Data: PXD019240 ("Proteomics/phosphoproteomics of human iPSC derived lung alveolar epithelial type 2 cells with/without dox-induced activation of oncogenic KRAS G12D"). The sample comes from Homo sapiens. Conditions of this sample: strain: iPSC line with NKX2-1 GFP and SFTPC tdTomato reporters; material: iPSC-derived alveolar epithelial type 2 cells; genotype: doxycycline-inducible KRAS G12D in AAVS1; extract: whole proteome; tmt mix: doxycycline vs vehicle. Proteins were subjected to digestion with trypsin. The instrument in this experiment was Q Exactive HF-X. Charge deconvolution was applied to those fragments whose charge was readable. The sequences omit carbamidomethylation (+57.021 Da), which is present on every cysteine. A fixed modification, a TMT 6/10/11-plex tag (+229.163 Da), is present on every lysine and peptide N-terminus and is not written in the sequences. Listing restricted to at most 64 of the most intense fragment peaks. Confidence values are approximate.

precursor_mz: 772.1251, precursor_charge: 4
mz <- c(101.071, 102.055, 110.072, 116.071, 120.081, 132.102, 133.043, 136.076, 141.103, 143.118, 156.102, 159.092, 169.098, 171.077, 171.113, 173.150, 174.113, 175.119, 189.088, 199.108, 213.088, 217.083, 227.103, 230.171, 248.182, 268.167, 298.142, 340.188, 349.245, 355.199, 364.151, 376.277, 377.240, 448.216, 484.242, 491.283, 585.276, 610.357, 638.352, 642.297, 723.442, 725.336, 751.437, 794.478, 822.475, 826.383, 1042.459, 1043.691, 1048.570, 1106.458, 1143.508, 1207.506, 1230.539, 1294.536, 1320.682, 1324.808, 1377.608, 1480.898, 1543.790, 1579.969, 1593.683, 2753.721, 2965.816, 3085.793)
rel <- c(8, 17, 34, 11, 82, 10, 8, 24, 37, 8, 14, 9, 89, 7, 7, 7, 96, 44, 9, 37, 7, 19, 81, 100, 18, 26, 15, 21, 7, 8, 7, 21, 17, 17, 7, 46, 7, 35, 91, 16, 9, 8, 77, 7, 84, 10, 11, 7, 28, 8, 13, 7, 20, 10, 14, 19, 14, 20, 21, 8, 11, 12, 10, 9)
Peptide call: FNFLAPELPAVSEFSTSETM[Oxidation]GHSADR
Certainty: 99%
Modifications: oxidation on M20 | Chemical formula: C133[13C]4H206N33[15N]O45S | Calculated monoisotopic mass: 3084.4702 Da | Bonds covered: 13 of 25 | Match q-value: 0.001 | Source protein: Trifunctional enzyme subunit beta, mitochondrial (HADHB, P55084)
Identified fragments:
- intact tag, 230.171
- b3+, 638.352
- b5+, 822.475
- imm(F), 120.081
- b4+, 751.437
- b2+, 491.283
- y1+, 175.119
- a3+, 610.357
- imm(H), 110.072
- b7+, 1048.570
- internal-PAV, 268.167
- internal-PEL, 340.188
- y12-CH4SO+, 1230.539
- imm(E), 102.055
- y4+, 448.216
- b1+, 377.240
- y6+, 642.297
- internal-APE, 298.142
- y13-CH4SO+, 1377.608
- y11-CH4SO+, 1143.508
- y10-CH4SO+, 1042.459
- y15-CH4SO+, 1593.683
- y8-CH4SO+, 826.383
- y12+, 1294.536
- a4+, 723.442
- y7-CH4SO+, 725.336
- y10+, 1106.458
- internal-PAVS, 355.199
- internal-SEF, 364.151
- y5+, 585.276
- a5+, 794.478
- a1+, 349.245
- y11+, 1207.506
- internal-PAVSE, 484.242